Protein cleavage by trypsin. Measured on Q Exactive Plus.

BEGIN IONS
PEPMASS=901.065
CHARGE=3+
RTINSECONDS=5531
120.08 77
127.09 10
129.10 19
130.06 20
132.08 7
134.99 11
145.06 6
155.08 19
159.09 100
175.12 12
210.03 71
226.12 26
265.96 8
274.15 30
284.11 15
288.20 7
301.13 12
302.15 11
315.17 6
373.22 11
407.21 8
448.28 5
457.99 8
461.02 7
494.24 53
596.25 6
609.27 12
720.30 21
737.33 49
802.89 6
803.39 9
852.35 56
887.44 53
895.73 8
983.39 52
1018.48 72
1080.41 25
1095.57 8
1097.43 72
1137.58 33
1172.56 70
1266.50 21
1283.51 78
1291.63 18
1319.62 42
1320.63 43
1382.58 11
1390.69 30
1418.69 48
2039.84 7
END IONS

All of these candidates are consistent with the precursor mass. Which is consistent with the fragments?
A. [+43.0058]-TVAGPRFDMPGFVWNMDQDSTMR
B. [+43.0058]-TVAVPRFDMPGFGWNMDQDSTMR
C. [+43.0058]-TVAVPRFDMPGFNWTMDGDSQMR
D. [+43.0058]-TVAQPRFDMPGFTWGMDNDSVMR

A fits best. Matched ions (b and y): 18 for A, 13 for B, 3 for C and 3 for D.

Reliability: strong
Peak annotations: 120.08 = imm F, 127.09 = internal-GP-CO, 145.06 = b1, 155.08 = internal-GP, 159.09 = imm W, 175.12 = y1, 226.12 = b2-H2O, 301.13 = internal-WN, 302.15 = internal-PGF, 315.17 = b3, 407.21 = y3, 494.24 = y4, 609.27 = y5, 720.30 = y6-NH3, 737.33 = y6, 802.89 = b14++, 803.39 = b14++ 13C, 852.35 = y7, 887.44 = b8, 983.39 = y8, 1018.48 = b9, 1080.41 = y9-NH3, 1097.43 = y9, 1172.56 = b11, 1266.50 = y10-NH3, 1283.51 = y10, 1291.63 = a12, 1319.62 = b12, 1382.58 = y11, 1390.69 = a13, 1418.69 = b13